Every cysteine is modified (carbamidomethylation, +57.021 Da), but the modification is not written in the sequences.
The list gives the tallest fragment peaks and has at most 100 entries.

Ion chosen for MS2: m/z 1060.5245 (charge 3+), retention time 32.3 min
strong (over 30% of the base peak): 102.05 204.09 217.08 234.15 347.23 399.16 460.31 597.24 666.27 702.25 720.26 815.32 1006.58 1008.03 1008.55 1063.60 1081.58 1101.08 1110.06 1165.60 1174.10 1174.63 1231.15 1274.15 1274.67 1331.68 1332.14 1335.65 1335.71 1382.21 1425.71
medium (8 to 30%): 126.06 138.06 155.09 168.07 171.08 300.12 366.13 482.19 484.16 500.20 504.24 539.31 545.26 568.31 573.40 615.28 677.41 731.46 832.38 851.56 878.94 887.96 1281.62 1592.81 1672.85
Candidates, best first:
* EAESTDSLQGFQLTHSLGGGTGSGMGTLLISK, firm, 99%
Share of listed intensity explained: 56%
Measured neutral mass: 3178.552 Da
Ions assigned:
a1: 102.05
y2: 234.15
y3: 347.23
b4-H2O: 399.16
y4: 460.31
b5-H2O: 500.20
y5: 573.40
b7-H2O: 702.25
b7: 720.26
y7: 731.46
y19-NH3^2: 878.94
y10: 1006.58
y21^2: 1008.03
y11: 1063.60
y22^2: 1081.58
y23-H2O^2: 1101.08
y23^2: 1110.06
y24-NH3^2: 1165.60
y24^2: 1174.10
y26^2: 1274.15
y27^2: 1331.68
y15: 1335.71
y28^2: 1382.21
y29^2: 1425.71
y18: 1672.85

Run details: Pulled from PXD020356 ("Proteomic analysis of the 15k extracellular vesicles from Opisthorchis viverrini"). In terms of species, the sample is from Opisthorchis viverrini. Sample conditions: material: extracellular vesicles pelleting at 15,000 g (microvesicles); extract: EV cargo (luminal) proteins. Protease for the digest: trypsin. The mass spectrometer was TripleTOF 6600.